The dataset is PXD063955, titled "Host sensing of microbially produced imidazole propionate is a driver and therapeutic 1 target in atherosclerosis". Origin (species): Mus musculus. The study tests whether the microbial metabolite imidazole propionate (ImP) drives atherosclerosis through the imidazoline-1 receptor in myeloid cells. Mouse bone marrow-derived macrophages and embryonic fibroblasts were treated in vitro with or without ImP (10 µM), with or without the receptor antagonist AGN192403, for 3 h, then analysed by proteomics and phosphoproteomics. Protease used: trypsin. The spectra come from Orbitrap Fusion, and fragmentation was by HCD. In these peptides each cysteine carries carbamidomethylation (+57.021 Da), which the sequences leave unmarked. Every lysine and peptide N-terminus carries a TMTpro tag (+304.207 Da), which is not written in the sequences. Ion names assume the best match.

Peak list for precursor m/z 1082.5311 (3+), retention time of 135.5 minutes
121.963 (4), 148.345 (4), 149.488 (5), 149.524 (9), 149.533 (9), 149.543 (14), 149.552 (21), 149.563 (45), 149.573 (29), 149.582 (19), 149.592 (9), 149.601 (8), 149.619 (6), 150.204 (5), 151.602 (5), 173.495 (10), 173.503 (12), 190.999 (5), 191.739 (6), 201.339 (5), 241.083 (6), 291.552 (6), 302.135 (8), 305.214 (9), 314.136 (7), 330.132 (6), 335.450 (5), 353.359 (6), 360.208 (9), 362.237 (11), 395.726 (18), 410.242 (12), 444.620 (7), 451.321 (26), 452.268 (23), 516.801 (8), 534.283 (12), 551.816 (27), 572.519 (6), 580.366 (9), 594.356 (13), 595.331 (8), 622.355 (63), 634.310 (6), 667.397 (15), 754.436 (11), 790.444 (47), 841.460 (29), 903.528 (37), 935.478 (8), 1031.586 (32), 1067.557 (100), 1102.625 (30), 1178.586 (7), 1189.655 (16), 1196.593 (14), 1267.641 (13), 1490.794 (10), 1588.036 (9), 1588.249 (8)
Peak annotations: 451.321 y1 +K, 580.366 y2 +E, 667.397 y3 +S, 754.436 y4 +S, 841.460 y5 +S, 1067.557 y7 +PE, 534.283 y7++, 1196.593 y8 +E, 1267.641 y9 +A, 362.237 b1 +G, 622.355 b3 +PY, 790.444 b5 +PA, 903.528 b6 +L, 1031.586 b7 +Q, 1102.625 b8 +A, 1189.655 b9 +S, 1490.794 b12 +ETA, 1178.586 y8-H2O, 594.356 a3, 302.135 internal ETA, 314.136 internal PES, 330.132 internal AEE, 410.242 internal PALQ, 305.214 tag ion
First choice: GPYPALQASETAEETEAEPESSSEK 99%
Mods: only the fixed ones
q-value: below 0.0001
Protein match: Triacylglycerol hydrolase DDHD2 (Ddhd2, Q80Y98)
Residues: 593-617
Species: Mus musculus